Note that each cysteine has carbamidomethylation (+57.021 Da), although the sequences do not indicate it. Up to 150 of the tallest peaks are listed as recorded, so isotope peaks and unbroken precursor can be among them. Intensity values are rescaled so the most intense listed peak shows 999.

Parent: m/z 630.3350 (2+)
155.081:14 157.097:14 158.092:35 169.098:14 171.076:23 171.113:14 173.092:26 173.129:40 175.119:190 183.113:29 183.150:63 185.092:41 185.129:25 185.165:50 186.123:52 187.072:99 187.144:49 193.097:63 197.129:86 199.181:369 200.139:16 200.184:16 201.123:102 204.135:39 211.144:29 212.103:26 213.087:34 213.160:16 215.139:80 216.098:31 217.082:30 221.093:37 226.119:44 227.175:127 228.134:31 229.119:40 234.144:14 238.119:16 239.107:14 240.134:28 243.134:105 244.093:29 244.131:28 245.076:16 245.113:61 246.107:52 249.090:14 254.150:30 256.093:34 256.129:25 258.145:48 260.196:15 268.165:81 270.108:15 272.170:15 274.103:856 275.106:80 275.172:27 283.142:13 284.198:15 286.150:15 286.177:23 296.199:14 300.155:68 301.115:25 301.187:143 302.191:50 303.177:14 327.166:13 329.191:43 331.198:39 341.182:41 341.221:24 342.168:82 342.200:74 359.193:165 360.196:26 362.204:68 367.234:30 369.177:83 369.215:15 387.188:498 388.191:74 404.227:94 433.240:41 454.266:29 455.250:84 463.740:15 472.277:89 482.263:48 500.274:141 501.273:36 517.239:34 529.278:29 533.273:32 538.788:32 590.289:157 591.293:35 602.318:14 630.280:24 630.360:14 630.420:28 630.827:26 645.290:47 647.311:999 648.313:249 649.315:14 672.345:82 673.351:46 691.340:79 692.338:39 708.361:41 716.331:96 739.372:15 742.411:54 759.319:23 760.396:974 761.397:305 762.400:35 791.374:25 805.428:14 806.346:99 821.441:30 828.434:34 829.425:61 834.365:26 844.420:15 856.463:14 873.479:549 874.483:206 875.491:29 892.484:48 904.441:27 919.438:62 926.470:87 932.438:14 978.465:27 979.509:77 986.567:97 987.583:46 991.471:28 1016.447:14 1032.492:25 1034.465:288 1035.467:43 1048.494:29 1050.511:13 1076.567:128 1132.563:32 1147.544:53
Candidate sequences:
1) SGEIILGGETQR (confidence 99%)
PTMs: none | Calculated monoisotopic mass: 1258.6517 Da | Mass error: +2.9 ppm | Intensity explained: 62% | Termini: one end was not made by the enzyme | Residues whose order the peaks leave open: S1-E3
Peaks accounted for: 158.09 -> y1-NH3, 171.11 -> internal LG, 175.12 -> y1, 187.07 -> internal GE, 199.18 -> internal II-CO, 200.18 -> internal II-CO 13C, 215.14 -> internal EI-CO, 227.18 -> internal II, 228.13 -> internal LGG, 243.13 -> internal EI, 244.09 -> internal GGE, 246.11 -> a3, 256.09 -> b3-H2O, 274.10 -> b3, 275.11 -> b3 13C, 284.20 -> internal ILG, 286.15 -> y2-NH3, 300.16 -> internal GEI, 303.18 -> y2, 341.22 -> internal ILGG, 359.19 -> a4, 360.20 -> a4 13C, 369.18 -> b4-H2O, 387.19 -> b4, 388.19 -> b4 13C, 404.23 -> y3, 472.28 -> a5, 482.26 -> b5-H2O, 500.27 -> b5, 501.27 -> b5 13C, 533.27 -> y4, 590.29 -> y5, 591.29 -> y5 13C, 647.31 -> y6, 648.31 -> y6 13C, 649.32 -> y6 13C2, 760.40 -> y7, 761.40 -> y7 13C, 762.40 -> y7 13C2, 873.48 -> y8, 874.48 -> y8 13C, 875.49 -> y8 13C2, 986.57 -> y9

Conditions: Cleaved with trypsin. The measurements were made on Q Exactive.